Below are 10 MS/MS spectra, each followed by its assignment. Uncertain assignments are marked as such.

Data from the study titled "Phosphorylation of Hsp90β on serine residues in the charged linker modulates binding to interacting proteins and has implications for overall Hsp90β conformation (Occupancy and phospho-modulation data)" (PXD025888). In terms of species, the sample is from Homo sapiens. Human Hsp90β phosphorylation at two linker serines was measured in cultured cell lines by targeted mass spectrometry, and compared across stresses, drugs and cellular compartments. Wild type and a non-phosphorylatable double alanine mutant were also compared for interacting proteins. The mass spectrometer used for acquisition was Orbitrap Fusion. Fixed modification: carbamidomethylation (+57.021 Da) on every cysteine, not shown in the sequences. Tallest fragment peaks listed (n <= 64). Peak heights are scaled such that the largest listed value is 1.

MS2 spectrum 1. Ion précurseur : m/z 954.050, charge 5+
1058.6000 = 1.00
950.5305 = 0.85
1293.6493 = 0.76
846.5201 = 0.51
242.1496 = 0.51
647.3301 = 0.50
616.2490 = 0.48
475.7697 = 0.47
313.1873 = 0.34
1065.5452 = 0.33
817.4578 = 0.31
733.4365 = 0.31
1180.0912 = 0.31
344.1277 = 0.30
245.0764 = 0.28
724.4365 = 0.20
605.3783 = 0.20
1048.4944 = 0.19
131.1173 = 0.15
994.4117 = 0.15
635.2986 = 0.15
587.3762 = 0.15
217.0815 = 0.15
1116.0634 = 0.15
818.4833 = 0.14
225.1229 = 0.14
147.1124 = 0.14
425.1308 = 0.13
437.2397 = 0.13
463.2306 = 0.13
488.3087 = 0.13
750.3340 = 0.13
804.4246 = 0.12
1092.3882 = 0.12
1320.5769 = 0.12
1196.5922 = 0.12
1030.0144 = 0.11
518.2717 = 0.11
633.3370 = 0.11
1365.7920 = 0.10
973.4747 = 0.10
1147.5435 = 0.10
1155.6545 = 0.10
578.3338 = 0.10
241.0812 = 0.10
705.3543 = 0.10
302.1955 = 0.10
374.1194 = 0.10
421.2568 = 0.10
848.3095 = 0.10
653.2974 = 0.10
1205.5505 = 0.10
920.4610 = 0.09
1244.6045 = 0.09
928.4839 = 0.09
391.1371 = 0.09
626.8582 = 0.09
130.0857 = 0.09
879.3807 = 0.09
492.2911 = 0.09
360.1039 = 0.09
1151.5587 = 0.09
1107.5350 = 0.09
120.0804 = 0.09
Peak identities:
- y1 +K, 147.1124
- y4 +ELV, 488.3087
- y5 +V, 587.3762
- y6 +H, 724.4365
- y8 +PE, 950.5305
- y8++, 475.7697
- y10 +MD, 1196.5922
- y11 +P, 1293.6493
- y11++, 647.3301
- y17++, 973.4747
- y18++ +L, 1030.0144
- y20++ +TA, 1116.0634
- y22++ +GA, 1180.0912
- y23++ +E, 1244.6045
- b2 +IQ, 242.1496
- b3 +A, 313.1873
- b7, 733.4365
- b8 +L, 846.5201
- b10 +PD, 1058.6000
- b11 +P, 1155.6545
- b11++, 578.3338
- b12++ +P, 626.8582
- b13 +L, 1365.7920
- y1-NH3, 130.0857
- b2-NH3, 225.1229
- int(ED-CO), 217.0815
- int(ED), 245.0764
- int(PMD), 344.1277
- int(DED), 360.1039
- int(EDE), 374.1194
- int(LGLH), 421.2568
- int(PPLE), 437.2397
- int(HLPD), 463.2306
- int(PEHVEL), 705.3543
Possible identities:
- IQALGLHLPDPPLES[+79.9663]EDEDEEGATALNNHSSIPMDPEHVELVK | 98%
Source protein: Male-enhanced antigen 1 (MEA1, Q16626)
Residues: 100-142

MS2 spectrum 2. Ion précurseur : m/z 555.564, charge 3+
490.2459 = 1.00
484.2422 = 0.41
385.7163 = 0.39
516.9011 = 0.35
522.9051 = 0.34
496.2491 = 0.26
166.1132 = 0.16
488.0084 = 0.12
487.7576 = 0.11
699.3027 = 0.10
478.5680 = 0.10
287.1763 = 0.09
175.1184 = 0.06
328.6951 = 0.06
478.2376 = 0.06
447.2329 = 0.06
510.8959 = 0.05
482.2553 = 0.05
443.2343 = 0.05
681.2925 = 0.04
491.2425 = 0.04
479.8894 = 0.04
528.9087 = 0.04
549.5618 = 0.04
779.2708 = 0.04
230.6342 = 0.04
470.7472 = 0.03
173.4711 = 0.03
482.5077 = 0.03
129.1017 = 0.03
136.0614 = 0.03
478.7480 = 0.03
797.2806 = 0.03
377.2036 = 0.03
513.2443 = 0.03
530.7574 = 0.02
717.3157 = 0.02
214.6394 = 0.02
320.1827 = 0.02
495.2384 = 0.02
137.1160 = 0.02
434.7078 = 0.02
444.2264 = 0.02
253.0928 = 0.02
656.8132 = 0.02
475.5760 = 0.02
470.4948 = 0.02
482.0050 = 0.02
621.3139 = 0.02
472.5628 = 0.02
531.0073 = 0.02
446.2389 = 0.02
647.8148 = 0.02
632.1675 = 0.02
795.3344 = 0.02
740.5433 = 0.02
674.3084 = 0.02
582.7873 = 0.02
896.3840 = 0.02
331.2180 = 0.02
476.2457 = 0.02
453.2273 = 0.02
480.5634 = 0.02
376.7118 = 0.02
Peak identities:
- y1 +R, 175.1184
- y2 +R, 331.2180
- y2++, 166.1132
- y3++ +E, 230.6342
- y4++ +L, 287.1763
- y6++ +NT[+79.9663], 434.7078
- b7, 797.2806
- y3-NH3, 443.2343
- y5-H3PO4++, 328.6951
- y6-H3PO4++, 385.7163
- y8-H3PO4++, 478.7480
- b5-H3PO4, 513.2443
- b7-H3PO4, 699.3027
- b7-H2O, 779.2708
- p-H3PO4+++, 522.9051
- p-H2O+++, 549.5618
Possible identities:
- EGTRS[+79.9663]ADNT[+79.9663]LERR | 85%
- EGT[+79.9663]RSADNT[+79.9663]LERR | 15%
The peaks do not settle the modification site.
Source protein: Membrane-associated guanylate kinase, WW and PDZ domain-containing protein 1 (MAGI1, Q96QZ7)
Residues: 1357-1369

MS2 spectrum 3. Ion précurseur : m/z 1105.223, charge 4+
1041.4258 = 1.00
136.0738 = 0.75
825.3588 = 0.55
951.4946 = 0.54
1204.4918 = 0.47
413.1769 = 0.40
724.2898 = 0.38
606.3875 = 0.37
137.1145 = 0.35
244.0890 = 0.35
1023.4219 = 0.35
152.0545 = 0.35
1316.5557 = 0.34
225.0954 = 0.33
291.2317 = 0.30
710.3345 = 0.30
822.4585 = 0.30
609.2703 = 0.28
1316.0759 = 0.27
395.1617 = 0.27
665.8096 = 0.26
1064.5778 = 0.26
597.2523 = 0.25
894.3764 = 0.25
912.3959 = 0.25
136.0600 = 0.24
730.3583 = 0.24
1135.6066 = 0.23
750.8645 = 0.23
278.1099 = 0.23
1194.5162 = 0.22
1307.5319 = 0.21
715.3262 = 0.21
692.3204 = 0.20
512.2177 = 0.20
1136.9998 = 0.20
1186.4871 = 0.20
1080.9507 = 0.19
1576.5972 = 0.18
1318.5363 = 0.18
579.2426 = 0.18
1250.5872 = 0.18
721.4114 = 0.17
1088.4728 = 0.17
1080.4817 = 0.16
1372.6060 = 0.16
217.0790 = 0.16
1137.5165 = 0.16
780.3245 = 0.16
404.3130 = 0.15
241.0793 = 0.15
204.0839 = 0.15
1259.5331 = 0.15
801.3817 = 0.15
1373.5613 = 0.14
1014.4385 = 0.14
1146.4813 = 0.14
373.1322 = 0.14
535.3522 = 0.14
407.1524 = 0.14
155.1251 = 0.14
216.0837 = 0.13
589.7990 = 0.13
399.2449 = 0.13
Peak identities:
- y1 +K[+8.0142], 155.1251
- y2 +K[+8.0142], 291.2317
- y3 +I, 404.3130
- y4 +M, 535.3522
- y5 +A, 606.3875
- y6 +D, 721.4114
- y7 +T, 822.4585
- y8 +E, 951.4946
- y9 +I, 1064.5778
- y10 +A, 1135.6066
- b2 +HS, 225.0954
- b4 +TS, 413.1769
- b6 +PS, 597.2523
- b7 +L, 710.3345
- b8 +D, 825.3588
- b9 +S, 912.3959
- b10 +E, 1041.4258
- b11 +Y, 1204.4918
- b12 +N, 1318.5363
- b13++ +E, 724.2898
- b14 +E, 1576.5972
- y1-H2O, 137.1145
- y21-H3PO4++, 1194.5162
- y23-H3PO4++, 1316.0759
- y24-H3PO4++, 1372.6060
- b4-H2O, 395.1617
- b6-H2O, 579.2426
- b7-H2O, 692.3204
- b9-H2O, 894.3764
- b10-H2O, 1023.4219
- b10-H2O++, 512.2177
- b11-H2O, 1186.4871
- int(SE), 217.0790
- int(NE), 244.0890
- int(YN), 278.1099
- int(NEE), 373.1322
- int(EYN), 407.1524
- immonium Y, 136.0738
- y23-H3PO4++ isotope, 1316.5557
Possible identities:
- HSTSPSLDSEYNEELNEDDS[+79.9663]QSDEK[+8.0142]DQDAIETDAMIK[+8.0142]K[+8.0142] | 55%
- HSTSPSLDSEYNEELNEDDSQS[+79.9663]DEK[+8.0142]DQDAIETDAMIK[+8.0142]K[+8.0142] | 45%
The peaks do not settle the modification site.
Source protein: Replication factor C subunit 1 (RFC1, P35251)
Residues: 1085-1122

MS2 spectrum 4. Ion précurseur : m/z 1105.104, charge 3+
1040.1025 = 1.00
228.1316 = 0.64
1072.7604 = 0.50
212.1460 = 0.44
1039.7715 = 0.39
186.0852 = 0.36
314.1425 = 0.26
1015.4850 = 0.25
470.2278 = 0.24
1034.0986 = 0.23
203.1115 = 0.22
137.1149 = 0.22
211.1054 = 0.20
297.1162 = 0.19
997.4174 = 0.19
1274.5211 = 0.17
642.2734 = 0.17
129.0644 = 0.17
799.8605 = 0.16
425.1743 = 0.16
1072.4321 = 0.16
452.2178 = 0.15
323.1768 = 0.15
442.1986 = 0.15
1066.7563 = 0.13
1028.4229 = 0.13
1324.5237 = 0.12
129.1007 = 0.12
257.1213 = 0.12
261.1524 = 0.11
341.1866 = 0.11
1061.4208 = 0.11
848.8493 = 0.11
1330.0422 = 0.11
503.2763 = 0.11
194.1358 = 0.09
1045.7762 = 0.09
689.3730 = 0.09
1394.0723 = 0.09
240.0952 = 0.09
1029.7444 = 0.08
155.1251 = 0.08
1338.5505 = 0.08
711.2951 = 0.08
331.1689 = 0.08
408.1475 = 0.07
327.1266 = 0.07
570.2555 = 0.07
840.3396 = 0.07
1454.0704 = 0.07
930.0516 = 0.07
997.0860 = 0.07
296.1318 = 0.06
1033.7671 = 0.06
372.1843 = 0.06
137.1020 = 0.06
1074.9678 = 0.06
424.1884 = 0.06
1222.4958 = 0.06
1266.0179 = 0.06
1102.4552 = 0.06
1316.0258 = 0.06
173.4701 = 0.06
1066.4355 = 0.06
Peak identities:
- y1 +K[+8.0142], 155.1251
- y2 +G, 212.1460
- y3 +E, 341.1866
- y4 +E, 470.2278
- y6 +GD, 642.2734
- b2 +GA, 129.0644
- b3 +G, 186.0852
- b4 +Q, 314.1425
- b5 +Q, 442.1986
- b6 +Q, 570.2555
- y1-H2O, 137.1149
- y2-H2O, 194.1358
- y3-H2O, 323.1768
- y4-H2O, 452.2178
- y7-H3PO4, 711.2951
- y8-H3PO4, 840.3396
- y14-H3PO4++, 848.8493
- b4-H2O, 296.1318
- b4-NH3, 297.1162
- b5-H2O, 424.1884
- b5-NH3, 425.1743
- b19-H3PO4++, 1074.9678
- b23-H3PO4++, 1316.0258
- p-H3PO4+++, 1072.4321
- int(AGQ), 257.1213
- p-H3PO4+++ isotope, 1072.7604
Possible identities:
- GAGQQQSQEMMEVDR[+10.0083]R[+10.0083]VES[+79.9663]EES[+79.9663]GDEEGK[+8.0142] | 95%
Source protein: Protein phosphatase 1 regulatory subunit 7 (PPP1R7, Q15435)
Residues: 6-33

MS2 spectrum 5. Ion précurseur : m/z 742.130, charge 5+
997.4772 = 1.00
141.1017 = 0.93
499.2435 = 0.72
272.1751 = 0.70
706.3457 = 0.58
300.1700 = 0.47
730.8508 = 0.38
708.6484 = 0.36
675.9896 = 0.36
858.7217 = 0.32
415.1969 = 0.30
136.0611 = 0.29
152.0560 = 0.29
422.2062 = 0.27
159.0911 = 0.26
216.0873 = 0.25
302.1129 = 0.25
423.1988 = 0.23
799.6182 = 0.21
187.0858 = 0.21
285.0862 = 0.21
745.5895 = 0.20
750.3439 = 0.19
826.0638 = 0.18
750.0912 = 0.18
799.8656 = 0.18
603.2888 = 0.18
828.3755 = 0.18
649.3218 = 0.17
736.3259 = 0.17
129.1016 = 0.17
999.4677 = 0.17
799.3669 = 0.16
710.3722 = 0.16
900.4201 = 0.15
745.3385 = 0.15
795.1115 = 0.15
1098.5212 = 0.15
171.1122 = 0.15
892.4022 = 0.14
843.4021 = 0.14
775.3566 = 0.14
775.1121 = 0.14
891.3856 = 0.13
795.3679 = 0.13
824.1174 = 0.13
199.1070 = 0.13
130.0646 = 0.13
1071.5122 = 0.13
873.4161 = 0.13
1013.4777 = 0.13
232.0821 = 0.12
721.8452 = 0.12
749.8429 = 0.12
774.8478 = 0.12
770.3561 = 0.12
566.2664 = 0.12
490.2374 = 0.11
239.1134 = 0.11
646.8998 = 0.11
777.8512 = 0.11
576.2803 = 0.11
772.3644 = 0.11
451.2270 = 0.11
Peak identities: -
Possible identities: none found

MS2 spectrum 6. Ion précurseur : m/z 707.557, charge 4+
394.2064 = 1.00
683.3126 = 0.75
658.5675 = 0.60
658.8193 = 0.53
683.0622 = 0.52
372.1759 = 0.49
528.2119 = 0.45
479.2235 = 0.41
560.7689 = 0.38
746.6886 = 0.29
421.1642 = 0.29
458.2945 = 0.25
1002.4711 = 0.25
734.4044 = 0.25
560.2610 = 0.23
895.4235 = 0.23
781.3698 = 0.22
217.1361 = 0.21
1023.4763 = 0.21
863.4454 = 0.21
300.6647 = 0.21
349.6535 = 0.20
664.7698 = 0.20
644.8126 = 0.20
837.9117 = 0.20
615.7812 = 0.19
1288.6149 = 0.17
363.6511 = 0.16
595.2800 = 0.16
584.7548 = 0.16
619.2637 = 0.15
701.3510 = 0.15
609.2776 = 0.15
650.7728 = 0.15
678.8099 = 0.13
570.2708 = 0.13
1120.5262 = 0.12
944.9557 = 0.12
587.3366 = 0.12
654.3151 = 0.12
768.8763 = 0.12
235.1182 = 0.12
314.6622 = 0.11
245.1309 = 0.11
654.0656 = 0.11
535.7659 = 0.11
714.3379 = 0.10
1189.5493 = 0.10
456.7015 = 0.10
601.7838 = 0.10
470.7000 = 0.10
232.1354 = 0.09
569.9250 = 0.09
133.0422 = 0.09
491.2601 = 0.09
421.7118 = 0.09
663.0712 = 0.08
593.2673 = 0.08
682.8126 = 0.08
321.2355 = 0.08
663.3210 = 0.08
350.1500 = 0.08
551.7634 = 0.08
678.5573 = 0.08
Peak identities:
- y2 +R[+10.0083]K[+8.0142], 321.2355
- y3 +H, 458.2945
- y4 +E, 587.3366
- y5 +F, 734.4044
- y6 +E, 863.4454
- y7 +C, 1023.4763
- y8 +P, 1120.5262
- y8++, 560.7689
- b6++, 363.6511
- b7++ +D, 421.1642
- b8++ +V, 470.7000
- b9++ +D, 528.2119
- b10++ +L, 584.7548
- b11++ +C, 664.7698
- y8-H2O++, 551.7634
- y9-H3PO4, 1189.5493
- y9-H3PO4++, 595.2800
- y10-H3PO4, 1288.6149
- y10-H3PO4++, 644.8126
- y11-H3PO4++, 701.3510
- y12-H3PO4++, 781.3698
- y13-H3PO4++, 837.9117
- y14-H3PO4++, 895.4235
- y15-H3PO4++, 944.9557
- y16-H3PO4++, 1002.4711
- b4-H3PO4, 394.2064
- b5-H3PO4, 491.2601
- b6-H3PO4++, 314.6622
- b7-H3PO4++, 372.1759
- b8-H3PO4++, 421.7118
- b9-H3PO4++, 479.2235
- b10-H3PO4++, 535.7659
- b11-H3PO4++, 615.7812
- p-H3PO4++++, 683.0622
- int(PH), 235.1182
- int(PHD), 350.1500
- immonium C(cam), 133.0422
- p-H3PO4++++ isotope, 683.3126
Possible identities:
- R[+10.0083]SAS[+79.9663]PHDVDLCLVS[+79.9663]PCEFEHR[+10.0083]K[+8.0142] | 80%
- R[+10.0083]S[+79.9663]ASPHDVDLCLVS[+79.9663]PCEFEHR[+10.0083]K[+8.0142] | 15%
The peaks do not settle the modification site.
Source protein: Microtubule-associated protein 1S (MAP1S, Q66K74)
Residues: 728-749

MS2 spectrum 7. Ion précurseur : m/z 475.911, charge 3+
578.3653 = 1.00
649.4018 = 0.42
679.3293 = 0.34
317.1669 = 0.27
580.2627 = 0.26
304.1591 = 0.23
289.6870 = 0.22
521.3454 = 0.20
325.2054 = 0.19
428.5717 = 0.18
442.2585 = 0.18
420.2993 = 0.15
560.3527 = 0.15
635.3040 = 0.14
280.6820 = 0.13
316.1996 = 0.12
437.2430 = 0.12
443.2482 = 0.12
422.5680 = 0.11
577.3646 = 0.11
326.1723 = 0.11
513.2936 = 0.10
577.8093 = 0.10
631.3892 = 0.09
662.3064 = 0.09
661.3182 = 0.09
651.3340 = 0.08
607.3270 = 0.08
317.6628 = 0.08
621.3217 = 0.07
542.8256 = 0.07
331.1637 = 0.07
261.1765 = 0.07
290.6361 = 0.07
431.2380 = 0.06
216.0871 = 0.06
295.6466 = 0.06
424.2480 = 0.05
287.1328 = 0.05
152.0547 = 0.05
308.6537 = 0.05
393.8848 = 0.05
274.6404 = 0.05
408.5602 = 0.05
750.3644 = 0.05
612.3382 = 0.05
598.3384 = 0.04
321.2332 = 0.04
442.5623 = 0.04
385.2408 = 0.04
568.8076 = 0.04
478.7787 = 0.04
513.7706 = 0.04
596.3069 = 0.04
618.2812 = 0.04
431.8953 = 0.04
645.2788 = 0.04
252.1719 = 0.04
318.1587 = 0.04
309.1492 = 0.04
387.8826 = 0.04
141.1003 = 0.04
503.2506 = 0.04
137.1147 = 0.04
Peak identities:
- y2 +R[+10.0083]K[+8.0142], 321.2332
- y3 +V, 420.2993
- y4 +T, 521.3454
- y4++, 261.1765
- y5 +G, 578.3653
- y5++, 289.6870
- y6 +A, 649.4018
- y6++, 325.2054
- y1-H2O, 137.1147
- y4-H2O++, 252.1719
- y5-H2O, 560.3527
- y5-H2O++, 280.6820
- y6-H2O, 631.3892
- y6-H2O++, 316.1996
- y10-H3PO4++, 542.8256
- b5-H3PO4, 580.2627
- b5-H3PO4++, 290.6361
- b6-H3PO4, 679.3293
- b7-H3PO4, 750.3644
- p-H3PO4+++, 443.2482
- int(GTVR[+10.0083]), 424.2480
Possible identities:
- NER[+10.0083]TS[+79.9663]VAGTVR[+10.0083]K[+8.0142] | 70%
- NER[+10.0083]T[+79.9663]SVAGTVR[+10.0083]K[+8.0142] | 30%
The peaks do not settle the modification site.
Source protein: NAD-dependent protein deacetylase sirtuin-1 (SIRT1, Q96EB6)
Residues: 611-622

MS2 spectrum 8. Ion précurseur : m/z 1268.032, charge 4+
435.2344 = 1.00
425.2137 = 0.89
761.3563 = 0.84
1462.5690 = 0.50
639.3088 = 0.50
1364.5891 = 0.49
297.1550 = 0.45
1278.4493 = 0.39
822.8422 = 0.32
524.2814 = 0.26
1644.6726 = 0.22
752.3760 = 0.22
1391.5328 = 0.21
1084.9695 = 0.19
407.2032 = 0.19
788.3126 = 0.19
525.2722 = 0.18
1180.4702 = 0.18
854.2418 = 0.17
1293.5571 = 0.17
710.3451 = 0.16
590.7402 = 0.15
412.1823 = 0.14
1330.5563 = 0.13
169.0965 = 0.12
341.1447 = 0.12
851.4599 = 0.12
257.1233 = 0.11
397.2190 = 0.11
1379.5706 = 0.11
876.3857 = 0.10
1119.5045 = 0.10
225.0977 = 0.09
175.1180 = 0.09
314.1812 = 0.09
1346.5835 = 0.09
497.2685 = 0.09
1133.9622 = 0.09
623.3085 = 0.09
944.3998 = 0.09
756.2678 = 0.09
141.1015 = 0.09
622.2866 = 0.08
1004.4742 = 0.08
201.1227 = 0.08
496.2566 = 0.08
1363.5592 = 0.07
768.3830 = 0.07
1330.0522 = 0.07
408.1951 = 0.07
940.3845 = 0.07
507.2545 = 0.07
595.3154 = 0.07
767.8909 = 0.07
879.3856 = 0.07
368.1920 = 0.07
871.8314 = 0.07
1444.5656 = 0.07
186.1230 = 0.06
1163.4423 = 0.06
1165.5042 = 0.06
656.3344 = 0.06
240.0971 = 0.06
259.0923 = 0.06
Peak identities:
- y1 +R, 175.1180
- y3 +PY, 435.2344
- y6 +PND, 761.3563
- y7 +D, 876.3857
- y8 +K, 1004.4742
- y9 +D, 1119.5045
- y10+++ +D, 412.1823
- y11 +E, 1363.5592
- y14++ +PS[+79.9663]D, 871.8314
- y19++, 1133.9622
- y43+++, 1644.6726
- b2 +HS, 225.0977
- b4 +SL, 425.2137
- b6 +PT, 623.3085
- b10, 1163.4423
- b11 +D, 1278.4493
- b12 +I, 1391.5328
- b13 +A, 1462.5690
- y14-H3PO4++, 822.8422
- y15-H3PO4++, 879.3856
- y19-H3PO4++, 1084.9695
- y23-H3PO4++, 1330.0522
- y24-H3PO4++, 1379.5706
- b4-H2O, 407.2032
- b11-H3PO4, 1180.4702
- b11-H3PO4++, 590.7402
- b12-H3PO4, 1293.5571
- b13-H3PO4, 1364.5891
- b13-H2O, 1444.5656
- a4, 397.2190
- a6, 595.3154
- int(AP-CO), 141.1015
- int(AP), 169.0965
- int(SL), 201.1227
- int(QQ), 257.1233
- int(EE), 259.0923
- int(PAQ), 297.1550
- int(PEN), 341.1447
- int(APAQ), 368.1920
- int(PAQQV), 524.2814
- int(PENAL), 525.2722
- int(PAQQVD), 639.3088
- y23-H3PO4++ isotope, 1330.5563
Possible identities:
- HSSLPTES[+79.9663]DEDIAPAQQVDIVTEEMPENALPS[+79.9663]DEDDKDPNDPYR | 98%
Source protein: AP-3 complex subunit delta-1 (AP3D1, O14617)
Residues: 757-800

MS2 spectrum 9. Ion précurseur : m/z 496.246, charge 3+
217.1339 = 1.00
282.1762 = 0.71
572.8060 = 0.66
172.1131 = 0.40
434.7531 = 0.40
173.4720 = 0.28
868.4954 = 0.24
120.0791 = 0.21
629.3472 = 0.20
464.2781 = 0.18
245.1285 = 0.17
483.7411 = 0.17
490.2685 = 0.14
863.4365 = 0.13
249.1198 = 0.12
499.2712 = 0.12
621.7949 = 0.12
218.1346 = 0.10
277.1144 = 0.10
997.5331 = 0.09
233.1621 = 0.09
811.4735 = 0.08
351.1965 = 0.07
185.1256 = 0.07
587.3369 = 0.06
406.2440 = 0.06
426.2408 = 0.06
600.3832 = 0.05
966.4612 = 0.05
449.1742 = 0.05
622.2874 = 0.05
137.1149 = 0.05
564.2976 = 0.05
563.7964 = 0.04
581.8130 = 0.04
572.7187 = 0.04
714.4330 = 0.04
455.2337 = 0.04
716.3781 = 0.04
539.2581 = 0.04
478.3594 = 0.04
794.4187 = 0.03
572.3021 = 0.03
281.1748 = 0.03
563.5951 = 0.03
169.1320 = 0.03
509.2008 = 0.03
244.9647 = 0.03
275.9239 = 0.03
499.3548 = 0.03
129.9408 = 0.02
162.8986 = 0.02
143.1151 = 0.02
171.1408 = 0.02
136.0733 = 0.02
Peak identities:
- y1 +R[+10.0083], 185.1256
- y2 +P, 282.1762
- y3 +S[+79.9663], 449.1742
- y7++, 455.2337
- y8 +G, 966.4612
- y8++, 483.7411
- y10++ +FE, 621.7949
- b2 +MI, 245.1285
- y3-H3PO4, 351.1965
- y4-H3PO4, 464.2781
- y5-H3PO4, 600.3832
- y6-H3PO4, 714.4330
- y7-H3PO4, 811.4735
- y7-H3PO4++, 406.2440
- y8-H3PO4, 868.4954
- y8-H3PO4++, 434.7531
- y9-H3PO4, 997.5331
- y9-H3PO4++, 499.2712
- y9-H2O++, 539.2581
- y10-H3PO4++, 572.8060
- y11-H3PO4++, 629.3472
- a2, 217.1339
- int(FE-CO), 249.1198
- int(FE), 277.1144
- immonium F, 120.0791
- a2 isotope, 218.1346
- y10++ isotope, 622.2874
Possible identities:
- MIFEGPNK[+8.0142]LS[+79.9663]PR[+10.0083] | 99%
Source protein: Pre-mRNA cleavage complex 2 protein Pcf11 (PCF11, O94913)
Residues: 768-779

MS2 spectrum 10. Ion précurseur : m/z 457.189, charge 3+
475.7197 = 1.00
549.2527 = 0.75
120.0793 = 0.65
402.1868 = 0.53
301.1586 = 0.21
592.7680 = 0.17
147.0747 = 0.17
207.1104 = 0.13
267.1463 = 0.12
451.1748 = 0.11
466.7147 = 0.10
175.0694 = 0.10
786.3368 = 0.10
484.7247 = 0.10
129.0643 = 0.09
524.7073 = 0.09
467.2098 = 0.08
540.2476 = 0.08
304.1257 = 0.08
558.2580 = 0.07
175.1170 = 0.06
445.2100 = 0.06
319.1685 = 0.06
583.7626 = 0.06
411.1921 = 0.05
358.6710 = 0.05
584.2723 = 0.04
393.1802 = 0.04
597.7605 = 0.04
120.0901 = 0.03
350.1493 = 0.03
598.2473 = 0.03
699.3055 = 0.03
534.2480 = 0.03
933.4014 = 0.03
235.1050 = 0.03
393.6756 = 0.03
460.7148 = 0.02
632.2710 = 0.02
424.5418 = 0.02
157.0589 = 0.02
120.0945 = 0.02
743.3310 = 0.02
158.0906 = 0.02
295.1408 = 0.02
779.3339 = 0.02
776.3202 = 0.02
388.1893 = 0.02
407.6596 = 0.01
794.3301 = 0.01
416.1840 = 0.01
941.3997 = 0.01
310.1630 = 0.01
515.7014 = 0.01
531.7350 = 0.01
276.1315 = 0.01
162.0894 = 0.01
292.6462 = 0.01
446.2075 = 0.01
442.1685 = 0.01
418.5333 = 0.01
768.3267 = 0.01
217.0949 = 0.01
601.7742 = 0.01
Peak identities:
- y1 +R, 175.1170
- y3 +GS, 319.1685
- y6++ +RGS[+79.9663], 350.1493
- y7++ +D, 407.6596
- y8++ +S, 451.1748
- y9++ +F, 524.7073
- y10++ +F, 598.2473
- b2 +SS, 175.0694
- y1-NH3, 158.0906
- y3-H2O, 301.1586
- y4-H3PO4, 388.1893
- y5-H3PO4, 445.2100
- y7-H3PO4++, 358.6710
- y8-H3PO4++, 402.1868
- y8-H2O++, 442.1685
- y9-H3PO4++, 475.7197
- y9-H2O++, 515.7014
- y10-H3PO4++, 549.2527
- y11-H3PO4++, 592.7680
- b2-H2O, 157.0589
- b3-H2O, 304.1257
- a2, 147.0747
- int(SF-CO), 207.1104
- int(SF-H2O), 217.0949
- int(SF), 235.1050
- int(FF-CO), 267.1463
- int(FF), 295.1408
- int(SDRG), 416.1840
- immonium F, 120.0793
- y5-H3PO4 isotope, 446.2075
Possible identities:
- SSFFSDRGS[+79.9663]GSR | 90%
- SSFFSDRGSGS[+79.9663]R | 10%
The peaks do not settle the modification site.
Source protein: ATP-dependent RNA helicase DDX3X (DDX3X, O00571)
Residues: 82-93